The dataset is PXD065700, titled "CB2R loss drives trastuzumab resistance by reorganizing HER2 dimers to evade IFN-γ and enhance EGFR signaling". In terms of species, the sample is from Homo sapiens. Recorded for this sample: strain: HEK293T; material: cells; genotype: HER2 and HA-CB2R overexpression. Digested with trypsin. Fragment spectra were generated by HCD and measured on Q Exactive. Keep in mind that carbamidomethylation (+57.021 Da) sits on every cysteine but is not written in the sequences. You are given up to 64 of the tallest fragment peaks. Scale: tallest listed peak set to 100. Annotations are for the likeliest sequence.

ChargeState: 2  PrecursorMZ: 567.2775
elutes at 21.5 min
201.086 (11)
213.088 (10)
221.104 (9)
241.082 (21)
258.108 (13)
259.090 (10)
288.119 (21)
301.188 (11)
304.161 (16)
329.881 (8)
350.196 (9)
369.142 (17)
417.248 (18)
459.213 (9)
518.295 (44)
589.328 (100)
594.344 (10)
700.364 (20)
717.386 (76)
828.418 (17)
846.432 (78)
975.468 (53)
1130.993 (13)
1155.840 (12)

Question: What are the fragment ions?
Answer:
y2 +ER 304.161
y3 +I 417.248
y4 +T 518.295
y5 +A 589.328
y6 +Q 717.386
y7 +E 846.432
y8 +E 975.468
b3 +SAE 288.119
y6-NH3 700.364
y6-H2O++ 350.196
y7-H2O 828.418
AE internal 201.086
EE-H2O internal 241.082
EQ internal 258.108
EE internal 259.090

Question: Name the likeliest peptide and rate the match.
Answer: SAEEQATIER
Match probability: 99%

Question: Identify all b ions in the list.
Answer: b3.

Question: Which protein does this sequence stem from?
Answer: Small ribosomal subunit protein uS7m (MRPS7, Q9Y2R9), residues 130 to 139.

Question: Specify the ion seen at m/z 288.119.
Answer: m/z 288.119 is identified as b3, representing the first 3 residues (SAE), charge 1+.